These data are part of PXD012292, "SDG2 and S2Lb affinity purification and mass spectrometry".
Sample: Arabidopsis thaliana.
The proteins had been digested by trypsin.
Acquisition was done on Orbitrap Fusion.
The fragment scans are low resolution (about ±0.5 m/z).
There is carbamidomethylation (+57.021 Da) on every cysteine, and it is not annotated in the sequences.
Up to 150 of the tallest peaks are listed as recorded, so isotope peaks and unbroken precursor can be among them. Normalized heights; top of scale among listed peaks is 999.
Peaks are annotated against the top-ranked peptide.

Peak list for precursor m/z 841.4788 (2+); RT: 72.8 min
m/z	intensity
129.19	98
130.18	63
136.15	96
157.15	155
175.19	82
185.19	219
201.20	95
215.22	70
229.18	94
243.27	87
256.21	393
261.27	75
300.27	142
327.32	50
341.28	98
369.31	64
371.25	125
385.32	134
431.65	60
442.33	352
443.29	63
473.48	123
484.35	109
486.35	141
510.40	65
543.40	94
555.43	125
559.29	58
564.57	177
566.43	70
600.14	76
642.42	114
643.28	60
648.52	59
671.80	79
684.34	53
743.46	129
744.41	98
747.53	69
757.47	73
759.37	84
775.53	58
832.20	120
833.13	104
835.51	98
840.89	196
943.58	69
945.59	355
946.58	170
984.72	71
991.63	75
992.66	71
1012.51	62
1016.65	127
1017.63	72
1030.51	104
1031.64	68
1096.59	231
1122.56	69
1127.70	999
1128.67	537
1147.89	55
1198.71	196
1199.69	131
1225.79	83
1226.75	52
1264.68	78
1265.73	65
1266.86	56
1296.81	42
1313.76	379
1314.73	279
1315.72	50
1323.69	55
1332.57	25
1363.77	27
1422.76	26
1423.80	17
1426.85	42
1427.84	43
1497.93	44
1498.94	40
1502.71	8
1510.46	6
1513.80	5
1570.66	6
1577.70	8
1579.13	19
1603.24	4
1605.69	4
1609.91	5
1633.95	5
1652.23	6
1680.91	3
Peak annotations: 175.19 is y1 +R, 385.32 is y3 +PI, 486.35 is y4 +T, 642.42 is y6 +GV, 743.46 is y7 +T, 943.58 is y9 +SL, 1030.51 is y10 +S, 1127.70 is y11 +P, 564.57 is y11(2+), 1198.71 is y12 +A, 1313.76 is y13 +D, 1426.85 is y14 +I, 1497.93 is y15 +A, 185.19 is b2 +AI, 256.21 is b3 +A, 369.31 is b4 +I, 484.35 is b5 +D, 555.43 is b6 +A, 1296.81 is y13-NH3, 648.52 is y13-H2O(2+), 341.28 is a4, 157.15 is a2 or y1-H2O, 643.28 is y6 M+1, 1031.64 is y10 M+1, 1128.67 is y11 M+1, 1199.69 is y12 M+1, 1314.73 is y13 M+1, 1427.84 is y14 M+1, 1498.94 is y15 M+1
What it could be:
  AIAIDAPSSLTGVTPIR (prob. 0.99)
Error: +1.2 ppm
Intensity explained: 50%
Backbone bonds with an ion: 12 of 16
Neutral mass: 1680.943 Da
Specificity: one end was not made by the enzyme